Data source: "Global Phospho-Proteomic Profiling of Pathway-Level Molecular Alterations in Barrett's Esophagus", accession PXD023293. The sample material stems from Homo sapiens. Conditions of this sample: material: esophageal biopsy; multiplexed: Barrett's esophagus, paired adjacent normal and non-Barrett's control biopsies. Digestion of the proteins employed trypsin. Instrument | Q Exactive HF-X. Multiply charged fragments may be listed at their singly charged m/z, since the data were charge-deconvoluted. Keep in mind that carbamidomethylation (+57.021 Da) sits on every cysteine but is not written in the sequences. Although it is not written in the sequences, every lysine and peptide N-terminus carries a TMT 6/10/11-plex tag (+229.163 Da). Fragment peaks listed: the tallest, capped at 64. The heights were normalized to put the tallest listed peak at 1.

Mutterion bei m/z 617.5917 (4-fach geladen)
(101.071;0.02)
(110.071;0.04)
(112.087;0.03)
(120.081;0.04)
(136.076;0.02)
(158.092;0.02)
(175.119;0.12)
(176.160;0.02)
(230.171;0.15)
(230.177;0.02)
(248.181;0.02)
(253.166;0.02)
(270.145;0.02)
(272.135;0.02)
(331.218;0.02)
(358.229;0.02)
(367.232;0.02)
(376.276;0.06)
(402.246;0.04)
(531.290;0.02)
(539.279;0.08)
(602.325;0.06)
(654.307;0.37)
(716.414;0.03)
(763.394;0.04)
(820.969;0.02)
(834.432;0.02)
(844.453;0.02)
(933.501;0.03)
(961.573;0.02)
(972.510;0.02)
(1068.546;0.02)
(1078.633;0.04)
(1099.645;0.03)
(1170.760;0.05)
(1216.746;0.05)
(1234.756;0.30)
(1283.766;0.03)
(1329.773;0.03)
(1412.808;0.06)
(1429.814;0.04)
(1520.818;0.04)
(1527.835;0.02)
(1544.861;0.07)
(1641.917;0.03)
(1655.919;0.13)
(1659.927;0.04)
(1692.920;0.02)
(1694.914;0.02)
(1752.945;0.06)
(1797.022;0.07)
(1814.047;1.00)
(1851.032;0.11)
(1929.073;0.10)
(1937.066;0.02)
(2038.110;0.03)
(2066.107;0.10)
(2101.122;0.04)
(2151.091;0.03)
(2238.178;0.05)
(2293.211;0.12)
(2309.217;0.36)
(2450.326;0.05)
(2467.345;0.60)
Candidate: HGDDLRNTKQEIAEINR (confident, 99%)
Precursor error: +1.3 ppm
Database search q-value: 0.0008
Residues whose order the peaks leave open: G2-D3, L5-R6, N7-T8, I15-N16
Ions assigned:
y1: 175.119
y3: 402.246
y4: 531.290
y5: 602.325
y7: 844.453
y8: 972.510
y9: 1329.773
y11: 1544.861
y13: 1814.047
y14: 1929.073
y16: 2101.122
b1: 367.232
b3: 539.279
b3 2+: 270.145
b4: 654.307
b11: 1752.945
b13: 1937.066
b14: 2066.107
b16: 2293.211
y1-NH3: 158.092
y2-NH3: 272.135
y10-H2O: 1412.808
y11-NH3: 1527.835
y13-NH3: 1797.022
a14: 2038.110
precursor: 2467.345
TKQE internal: 716.414
Q immonium: 101.071
H immonium: 110.071
R-NH3 immonium: 112.087
cleaved tag: 230.171